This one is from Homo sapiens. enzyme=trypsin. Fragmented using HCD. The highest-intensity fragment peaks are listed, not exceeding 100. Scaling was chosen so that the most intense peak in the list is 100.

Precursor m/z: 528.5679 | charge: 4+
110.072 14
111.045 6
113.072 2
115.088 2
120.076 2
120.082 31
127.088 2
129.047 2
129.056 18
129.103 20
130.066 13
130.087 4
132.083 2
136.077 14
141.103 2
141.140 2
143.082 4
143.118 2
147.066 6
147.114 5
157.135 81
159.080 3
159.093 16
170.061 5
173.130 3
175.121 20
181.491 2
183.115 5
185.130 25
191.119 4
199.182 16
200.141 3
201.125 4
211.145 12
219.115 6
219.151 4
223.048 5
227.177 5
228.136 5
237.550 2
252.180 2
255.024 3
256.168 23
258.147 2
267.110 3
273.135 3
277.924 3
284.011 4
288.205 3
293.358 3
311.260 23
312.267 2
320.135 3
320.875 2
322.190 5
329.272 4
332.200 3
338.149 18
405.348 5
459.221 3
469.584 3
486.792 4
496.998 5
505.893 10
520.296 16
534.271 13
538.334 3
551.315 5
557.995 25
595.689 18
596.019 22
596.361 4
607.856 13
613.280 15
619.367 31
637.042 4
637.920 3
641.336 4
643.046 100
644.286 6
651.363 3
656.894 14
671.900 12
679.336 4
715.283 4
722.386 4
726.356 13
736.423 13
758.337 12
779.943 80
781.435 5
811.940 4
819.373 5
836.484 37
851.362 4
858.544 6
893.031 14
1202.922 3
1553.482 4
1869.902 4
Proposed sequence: AIAALISEKLETLRNQGKR
Confidence: 99%
Other candidates: none in contention
Modifications: none | Chemical formula: C91H163N29O28 | Calculated mass: 2110.2222 Da | Bond coverage: 11 of 18 | Protein: DnaJ homolog subfamily C member 10 (DNAJC10, Q8IXB1) | Species: Homo sapiens | Neutral mass: 2110.242 Da
Peaks accounted for:
115.088,int(AA-CO)
143.082,int(AA)
157.135,a2
173.130,int(IS-CO)
175.121,y1
183.115,int(IS-H2O)
185.130,b2
199.182,int(LI-CO)
201.125,int(IS)
227.177,int(LI)
256.168,b3
258.147,int(EK)
486.792,y8^2
520.296,y13^3
551.315,y9^2
557.995,y14^3
595.689,y15^3
596.019,y15^3 iso1
607.856,y10^2
619.367,y16^3
643.046,y17^3
671.900,y11^2
736.423,y12^2
779.943,y13^2
836.484,y14^2
893.031,y15^2